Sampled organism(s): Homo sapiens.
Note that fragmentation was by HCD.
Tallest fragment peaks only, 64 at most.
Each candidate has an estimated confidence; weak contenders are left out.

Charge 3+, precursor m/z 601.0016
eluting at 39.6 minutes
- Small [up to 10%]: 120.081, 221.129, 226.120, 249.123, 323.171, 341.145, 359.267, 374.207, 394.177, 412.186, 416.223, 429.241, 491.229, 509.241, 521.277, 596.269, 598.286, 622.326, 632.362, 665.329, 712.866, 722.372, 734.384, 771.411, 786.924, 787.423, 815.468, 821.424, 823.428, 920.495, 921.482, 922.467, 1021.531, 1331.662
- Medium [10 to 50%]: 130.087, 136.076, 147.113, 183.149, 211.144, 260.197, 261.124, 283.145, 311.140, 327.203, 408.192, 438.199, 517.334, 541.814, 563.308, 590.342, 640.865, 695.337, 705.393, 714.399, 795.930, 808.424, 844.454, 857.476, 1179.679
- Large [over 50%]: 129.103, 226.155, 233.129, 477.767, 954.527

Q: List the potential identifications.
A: LPYFTPKPPQDSAVIK
Conf.: 99%
Lower-ranked matches: n/a

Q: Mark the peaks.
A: 120.081 is imm. F, 129.103 is y1-18, 130.087 is y1-17, 136.076 is imm. Y, 147.113 is y1, 183.149 is a2, 211.144 is b2, 221.129 is internal-FT-28, 226.120 is internal-PQ, 226.155 is internal-PK, 233.129 is internal-PY-28, 249.123 is internal-FT, 260.197 is y2, 261.124 is internal-PY, 283.145 is internal-YF-28, 311.140 is internal-YF, 323.171 is internal-PPQ, 327.203 is internal-TPK, 341.145 is internal-PQD, 359.267 is y3, 374.207 is b3, 394.177 is internal-YFT-18, 408.192 is internal-PYF, 412.186 is internal-YFT, 429.241 is y8(2+), 438.199 is internal-PPQD, 477.767 is y9(2+), 509.241 is internal-PYFT, 517.334 is y5, 521.277 is b4, 541.814 is y10(2+), 563.308 is y15(3+), 590.342 is y11(2+), 596.269 is internal-PPQDSA, 598.286 is internal-PQDSAV, 622.326 is b5, 632.362 is y6, 640.865 is y12(2+), 705.393 is y13-18(2+), 712.866 is b13-18(2+), 714.399 is y13(2+), 734.384 is internal-PYFTPK, 771.411 is b14(2+), 786.924 is y14-18(2+), 787.423 is y14-17(2+), 795.930 is y14(2+), 844.454 is y15(2+), 857.476 is y8, 954.527 is y9, 1179.679 is y11